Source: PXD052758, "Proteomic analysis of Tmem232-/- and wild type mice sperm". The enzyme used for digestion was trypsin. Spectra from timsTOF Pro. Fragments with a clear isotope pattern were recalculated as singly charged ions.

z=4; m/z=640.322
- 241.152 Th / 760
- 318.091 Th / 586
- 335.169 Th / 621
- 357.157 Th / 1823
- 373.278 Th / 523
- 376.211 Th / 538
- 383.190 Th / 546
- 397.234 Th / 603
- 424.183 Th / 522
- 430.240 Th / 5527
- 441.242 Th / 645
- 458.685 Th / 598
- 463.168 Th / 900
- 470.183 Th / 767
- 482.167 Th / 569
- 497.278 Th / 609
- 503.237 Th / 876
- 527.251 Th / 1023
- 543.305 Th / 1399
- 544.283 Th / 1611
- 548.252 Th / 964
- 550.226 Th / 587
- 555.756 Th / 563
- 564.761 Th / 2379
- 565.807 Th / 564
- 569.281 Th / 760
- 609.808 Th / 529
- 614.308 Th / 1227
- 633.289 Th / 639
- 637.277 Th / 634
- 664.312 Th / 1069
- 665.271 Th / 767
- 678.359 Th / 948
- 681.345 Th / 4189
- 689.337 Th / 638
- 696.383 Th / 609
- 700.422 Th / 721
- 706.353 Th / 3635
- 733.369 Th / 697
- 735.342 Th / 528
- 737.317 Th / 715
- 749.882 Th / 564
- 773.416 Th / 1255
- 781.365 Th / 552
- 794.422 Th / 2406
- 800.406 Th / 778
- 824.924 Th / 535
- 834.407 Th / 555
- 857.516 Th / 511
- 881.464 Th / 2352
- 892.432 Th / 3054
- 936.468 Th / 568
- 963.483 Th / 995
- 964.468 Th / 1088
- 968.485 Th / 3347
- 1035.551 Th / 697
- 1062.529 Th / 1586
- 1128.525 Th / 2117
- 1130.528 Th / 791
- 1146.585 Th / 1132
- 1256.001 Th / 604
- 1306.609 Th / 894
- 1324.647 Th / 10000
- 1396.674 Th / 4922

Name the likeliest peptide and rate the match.
- KVWYEWAVTAPVC[+57.0215]SSIHNPTGR (confidence 99%)

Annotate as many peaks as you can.
1324.647 y12 | 430.240 y4 | 681.345 y6 | 706.353 b5 | 968.485 y9 | 892.432 b6 | 794.422 y7 | 564.761 y10++ | 881.464 y8 | 1128.525 y10 | 357.157 int PVC[+57.0215] | 544.283 y5 | 1062.529 b8 | 614.308 y11++ | 664.312 y6-NH3 | 527.251 y5-NH3 | 963.483 b7 | 678.359 a5 | 1306.609 y12-H2O | 665.271 int WYEW | 441.242 y8++ | 689.337 b5-NH3 | 550.226 int YEWA | 555.756 y10-H2O++ | 824.924 y16-H2O++

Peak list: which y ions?
y4, y5, y6, y7, y8, y9, y10, y11 and y12.